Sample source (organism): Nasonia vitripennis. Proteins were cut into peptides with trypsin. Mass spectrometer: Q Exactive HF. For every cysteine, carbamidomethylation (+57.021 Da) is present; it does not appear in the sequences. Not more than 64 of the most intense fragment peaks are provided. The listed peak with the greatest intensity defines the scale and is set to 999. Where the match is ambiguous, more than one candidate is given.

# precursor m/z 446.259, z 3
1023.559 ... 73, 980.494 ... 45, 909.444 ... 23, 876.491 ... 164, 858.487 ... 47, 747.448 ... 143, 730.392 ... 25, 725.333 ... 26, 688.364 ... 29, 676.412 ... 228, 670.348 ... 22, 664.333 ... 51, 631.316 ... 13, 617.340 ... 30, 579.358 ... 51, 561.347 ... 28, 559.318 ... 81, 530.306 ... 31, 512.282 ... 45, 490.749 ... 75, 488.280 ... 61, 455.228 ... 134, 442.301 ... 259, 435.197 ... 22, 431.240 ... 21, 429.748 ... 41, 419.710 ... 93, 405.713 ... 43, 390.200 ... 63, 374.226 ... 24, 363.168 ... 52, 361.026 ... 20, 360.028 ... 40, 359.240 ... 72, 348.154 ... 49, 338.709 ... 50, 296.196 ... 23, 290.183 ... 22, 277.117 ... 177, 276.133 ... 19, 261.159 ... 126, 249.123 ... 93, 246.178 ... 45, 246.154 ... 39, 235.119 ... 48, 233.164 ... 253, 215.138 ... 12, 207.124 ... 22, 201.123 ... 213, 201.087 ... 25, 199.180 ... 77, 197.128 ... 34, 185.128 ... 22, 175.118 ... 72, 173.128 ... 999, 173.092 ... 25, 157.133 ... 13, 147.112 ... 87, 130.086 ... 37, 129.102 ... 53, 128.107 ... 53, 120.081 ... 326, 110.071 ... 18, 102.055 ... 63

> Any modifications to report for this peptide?
No, there is none to report.

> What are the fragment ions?
173.128 y3²⁺; 120.081 immonium F; 442.301 y4; 233.164 int. IF-CO; 676.412 y6; 201.123 b2; 277.117 int. FE; 876.491 y8; 747.448 y7; 261.159 int. IF; 249.123 int. FE-CO; 147.112 y1; 1023.559 y9; 102.055 immonium E; 390.200 int. IFE; 129.102 y1-H2O; 579.358 y5; 338.709 y6²⁺; 348.154 int. FEA; 235.119 int. PH; 858.487 y8-H2O; 512.282 y9²⁺; 246.178 y2; 429.748 y8-H2O²⁺; 130.086 y1-NH3; 197.128 int. PV; 530.306 int. PHPVV; 201.087 int. EA; 173.092 int. EA-CO; 374.226 y7²⁺; 296.196 b3-H2O; 290.183 y5²⁺; 207.124 int. PH-CO; 435.197 int. EAPH; 431.240 int. PHPV; 110.071 immonium H

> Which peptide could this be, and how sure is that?
SIIFEAPHPVVK
Confidence: very high

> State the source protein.
Apolipophorins (100120378, A0A7M7G5E8), residues 279 to 290.